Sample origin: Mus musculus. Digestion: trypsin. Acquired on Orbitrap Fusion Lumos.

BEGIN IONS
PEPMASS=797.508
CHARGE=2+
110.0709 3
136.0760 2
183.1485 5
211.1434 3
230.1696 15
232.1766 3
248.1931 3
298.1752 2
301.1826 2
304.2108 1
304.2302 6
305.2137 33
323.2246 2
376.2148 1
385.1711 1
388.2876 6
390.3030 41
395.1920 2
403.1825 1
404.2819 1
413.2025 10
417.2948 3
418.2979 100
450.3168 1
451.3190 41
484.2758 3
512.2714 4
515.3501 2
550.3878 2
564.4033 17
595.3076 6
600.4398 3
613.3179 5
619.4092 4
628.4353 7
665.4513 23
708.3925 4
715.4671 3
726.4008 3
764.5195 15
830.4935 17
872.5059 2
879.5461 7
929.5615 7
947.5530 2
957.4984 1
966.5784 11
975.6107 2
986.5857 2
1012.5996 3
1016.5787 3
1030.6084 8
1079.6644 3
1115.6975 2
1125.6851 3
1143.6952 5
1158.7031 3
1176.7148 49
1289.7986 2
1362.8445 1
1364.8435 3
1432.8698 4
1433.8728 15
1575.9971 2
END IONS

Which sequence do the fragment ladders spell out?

Charge 2+ and m/z 797.508 put the neutral mass of the precursor at 1593.001 Da.

y ions in order from the C-terminus, measured from water plus a proton (19.018):
y1 451.3190: +432.3012 = K(+304.21)
y2 564.4033: +113.0843 = L/I
y3 665.4513: +101.0480 = T
y4 764.5195: +99.0682 = V
y5 879.5461: +115.0266 = D
y6 966.5784: +87.0323 = S
y7 1079.6644: +113.0860 = L/I
y8 1176.7148: +97.0504 = P
The whole peptide (MH+) lies 417.29 above the last y ion, matching L/I with the terminal +304.21

b ions, from the N-terminus, starting at a proton (1.007):
b1 418.2979: +417.2906 = L/I with the terminal +304.21
b2 515.3501: +97.0522 = P
b3 628.4353: +113.0852 = L/I
b4 715.4671: +87.0318 = S
b5 830.4935: +115.0264 = D
b6 929.5615: +99.0680 = V
b7 1030.6084: +101.0469 = T
b8 1143.6952: +113.0868 = L/I
From the last b ion up to MH+ less water: 432.30 = K(+304.21)

The assignment is [TMTpro]-LPLSDVTIK[TMTpro], and calculation gives its mass as 1593.000 Da. These steps cannot tell L from I.

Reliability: almost certain
Assignments: internal PL-CO (183.15); internal PL (211.14); internal PLS (298.18); tag ion (305.21); a1+ (390.30); internal SDVT (403.18); internal PLSD (413.20); b1+ (418.30); y1+ (451.32); internal PLSDV (512.27); b2+ (515.35); y2+ (564.40); a3+ (600.44); internal PLSDVT (613.32); b3+ (628.44); y3+ (665.45); b4+ (715.47); y4+ (764.52); b5+ (830.49); y5+ (879.55); b6+ (929.56); y6+ (966.58); b7-H2O+ (1012.60); b7+ (1030.61); y7+ (1079.66); a8+ (1115.70); b8-H2O+ (1125.69); b8+ (1143.70); y8-H2O+ (1158.70); y8+ (1176.71)